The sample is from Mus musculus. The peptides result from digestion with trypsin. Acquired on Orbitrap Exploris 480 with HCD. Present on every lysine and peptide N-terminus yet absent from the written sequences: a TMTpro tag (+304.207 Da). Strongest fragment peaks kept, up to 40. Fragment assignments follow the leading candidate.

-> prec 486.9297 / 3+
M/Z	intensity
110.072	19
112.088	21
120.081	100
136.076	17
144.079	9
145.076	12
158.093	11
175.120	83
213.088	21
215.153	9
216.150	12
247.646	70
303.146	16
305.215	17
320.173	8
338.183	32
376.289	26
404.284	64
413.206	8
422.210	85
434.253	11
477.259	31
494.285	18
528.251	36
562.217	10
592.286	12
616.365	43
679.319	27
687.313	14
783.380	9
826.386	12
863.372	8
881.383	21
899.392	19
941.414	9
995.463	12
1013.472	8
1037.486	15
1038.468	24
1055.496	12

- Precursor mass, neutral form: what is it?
  Take the m/z, subtract 1.00728, multiply what remains by 3, and you get 1457.767 Da.

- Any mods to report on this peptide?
  No.

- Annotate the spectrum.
  175.120 -> y1; 494.285 -> y3; 247.646 -> y3^2+; 422.210 -> y6^2+; 1055.496 -> y8; 528.251 -> y8^2+; 404.284 -> b1; 616.365 -> b3; 158.093 -> y1-NH3; 477.259 -> y3-NH3; 592.286 -> y4-NH3; 679.319 -> y5-NH3; 826.386 -> y6-NH3; 413.206 -> y6-H2O^2+; 941.414 -> y7-NH3; 1037.486 -> y8-H2O; 1038.468 -> y8-NH3; 376.289 -> a1; 213.088 -> int PD; 320.173 -> int YR; 562.217 -> int PDFSD; 112.088 -> imm. R-NH3; 120.081 -> imm. F; 136.076 -> imm. Y; 305.215 -> tag ion

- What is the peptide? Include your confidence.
  VPDFSDYRR (prob. 0.99)

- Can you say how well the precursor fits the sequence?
  Calculated m/z: 486.9269; error: +5.8 ppm.